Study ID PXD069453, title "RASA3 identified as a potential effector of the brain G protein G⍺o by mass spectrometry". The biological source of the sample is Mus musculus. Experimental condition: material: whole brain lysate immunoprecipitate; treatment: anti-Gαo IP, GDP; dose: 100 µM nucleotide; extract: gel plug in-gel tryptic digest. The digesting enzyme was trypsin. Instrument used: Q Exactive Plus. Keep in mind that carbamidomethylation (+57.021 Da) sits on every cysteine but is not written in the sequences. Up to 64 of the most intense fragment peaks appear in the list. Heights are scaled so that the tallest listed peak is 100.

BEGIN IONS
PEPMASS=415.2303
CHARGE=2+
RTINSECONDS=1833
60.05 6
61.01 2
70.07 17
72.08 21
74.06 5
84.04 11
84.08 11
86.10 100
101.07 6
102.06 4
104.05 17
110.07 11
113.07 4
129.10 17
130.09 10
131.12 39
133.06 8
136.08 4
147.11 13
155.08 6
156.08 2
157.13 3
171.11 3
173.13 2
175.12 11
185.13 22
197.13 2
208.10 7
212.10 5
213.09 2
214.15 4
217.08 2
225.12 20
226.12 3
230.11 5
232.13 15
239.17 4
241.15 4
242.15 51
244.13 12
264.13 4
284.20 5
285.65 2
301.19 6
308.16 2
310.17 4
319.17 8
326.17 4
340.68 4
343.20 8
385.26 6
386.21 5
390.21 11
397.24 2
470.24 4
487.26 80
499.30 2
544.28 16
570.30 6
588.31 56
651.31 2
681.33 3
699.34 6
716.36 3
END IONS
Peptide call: LQTPASGR - 99%
Mass error: +0.8 ppm
Explained intensity: 60%
Cleavages seen: 6 of 7
From protein: Peroxiredoxin-like 2A (Prxl2a, Q9CYH2)
Protein's organism: Mus musculus
Matched peaks: 86.10 imm(L/I), 487.26 y5, 588.31 y6, 242.15 b2, 225.12 b2-NH3, 70.07 imm(P), 244.13 y5++, 84.04 imm(Q-NH3), 175.12 y1, 390.21 y4, 319.17 y3, 343.20 b3, 101.07 imm(Q), 699.34 y7-NH3, 570.30 y6-H2O, 60.05 imm(S), 74.06 imm(T), 212.10 QT-H2O internal, 230.11 QT internal, 214.15 a2, 326.17 b3-NH3, 470.24 y5-NH3, 716.36 y7, 285.65 y6-H2O++